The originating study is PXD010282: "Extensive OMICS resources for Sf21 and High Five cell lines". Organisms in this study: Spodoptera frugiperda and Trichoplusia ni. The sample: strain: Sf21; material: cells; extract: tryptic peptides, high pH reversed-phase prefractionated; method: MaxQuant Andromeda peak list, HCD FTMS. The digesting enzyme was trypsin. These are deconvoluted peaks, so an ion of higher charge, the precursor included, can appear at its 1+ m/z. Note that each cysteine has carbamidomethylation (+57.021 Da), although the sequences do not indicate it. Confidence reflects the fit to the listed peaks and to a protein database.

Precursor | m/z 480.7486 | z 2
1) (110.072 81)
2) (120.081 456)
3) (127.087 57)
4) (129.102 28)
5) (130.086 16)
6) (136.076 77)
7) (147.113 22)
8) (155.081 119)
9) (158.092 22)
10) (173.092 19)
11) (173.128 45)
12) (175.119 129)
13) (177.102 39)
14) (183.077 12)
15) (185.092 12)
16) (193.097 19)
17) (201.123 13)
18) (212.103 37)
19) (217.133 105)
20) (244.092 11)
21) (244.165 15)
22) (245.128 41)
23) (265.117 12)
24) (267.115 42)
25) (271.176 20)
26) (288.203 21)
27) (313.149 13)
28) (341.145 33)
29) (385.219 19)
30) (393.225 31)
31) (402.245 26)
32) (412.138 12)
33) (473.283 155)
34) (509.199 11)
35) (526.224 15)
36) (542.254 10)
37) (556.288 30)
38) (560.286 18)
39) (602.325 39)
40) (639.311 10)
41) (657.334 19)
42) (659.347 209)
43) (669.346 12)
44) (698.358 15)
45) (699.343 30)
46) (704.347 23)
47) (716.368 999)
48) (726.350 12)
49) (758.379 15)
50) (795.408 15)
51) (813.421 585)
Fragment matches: 175.119 [y1 +R], 288.203 [y2 +I], 402.245 [y3 +N], 473.283 [y4 +A], 602.325 [y5 +E], 659.347 [y6 +G], 716.368 [y7 +G], 813.421 [y8 +P], 245.128 [b2 +FP], 158.092 [y1-NH3], 271.176 [y2-NH3], 385.219 [y3-NH3], 698.358 [y7-H2O], 699.343 [y7-NH3], 795.408 [y8-H2O], 217.133 [a2], 127.087 [int PG-CO], 155.081 [int PG], 212.103 [int PGG], 244.092 [int GGE], 341.145 [int PGGE], 526.224 [int PGGEAN], 120.081 [Imm-F]
Best match: FPGGEANIR (near certain, 99%)
Modified residues: none; Monoisotopic mass: 959.4825 Da; Mass error: +0.2 ppm; Neutral mass: 959.483 Da